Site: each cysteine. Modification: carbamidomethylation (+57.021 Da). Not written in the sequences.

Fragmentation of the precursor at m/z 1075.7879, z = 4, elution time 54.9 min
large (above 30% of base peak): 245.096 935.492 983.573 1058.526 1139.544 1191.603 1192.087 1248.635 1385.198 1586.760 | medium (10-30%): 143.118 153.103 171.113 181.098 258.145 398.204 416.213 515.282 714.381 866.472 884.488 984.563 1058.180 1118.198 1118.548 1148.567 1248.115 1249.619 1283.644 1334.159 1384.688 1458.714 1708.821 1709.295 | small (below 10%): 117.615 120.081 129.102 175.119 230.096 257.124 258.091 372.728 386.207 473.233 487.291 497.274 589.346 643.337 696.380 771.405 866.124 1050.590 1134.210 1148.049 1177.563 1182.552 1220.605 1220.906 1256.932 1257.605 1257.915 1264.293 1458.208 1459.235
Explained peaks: y_1 = 175.119, y_9 = 983.573, y_16(2+) = 935.492, y_19(2+) = 1148.049, y_20(2+) = 1191.603, y_21(2+) = 1248.115, y_22(2+) = 1283.644, y_23(2+) = 1334.159, y_24(2+) = 1384.688, y_25(2+) = 1458.208, y_27(2+) = 1586.760, y_27(3+) = 1058.180, y_29(2+) = 1708.821, y_29(3+) = 1139.544, b_2 = 171.113, b_3 = 258.145, b_5 = 416.213, b_6 = 515.282, b_7 = 643.337, b_8 = 714.381, b_9 = 771.405, b_10 = 884.488, b_2-H2O = 153.103, b_5-H2O = 398.204, b_6-H2O = 497.274, b_8-H2O = 696.380, b_10-H2O = 866.472, a_2 = 143.118, a_6 = 487.291, int PC-CO = 230.096, int PM[Oxidation] = 245.096, int QAG = 257.124, int PC = 258.091, imm F = 120.081, y_24(2+) isotope = 1385.198, y_25(2+) isotope = 1458.714
Likeliest peptide: AVSTGVQAGIPM[Oxidation]PCFTTALSFYDGYRHEMLPASLIQAQR, 0.99
Calculated monoisotopic mass: 4299.0915 Da
Bonds covered: 19 of 38
Protein's organism: Homo sapiens
Measured neutral mass: 4299.122 Da

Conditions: Origin (species): Homo sapiens. The study characterises proteins secreted by human primary macrophages when the non-canonical caspase-4/5 inflammasome is activated by intracellular LPS. Secretomes of LPS-transfected and untreated macrophages were split into an extracellular vesicle fraction (retained above 100 kDa) and a rest-secretome fraction (flow-through concentrated over 10 kDa), and both were analysed by proteomics. Sample details: material: macrophage secretome; strain: primary macrophages; method: LC-MS/MS, Q Exactive. The digestion used trypsin. Ion dissociation was performed by HCD.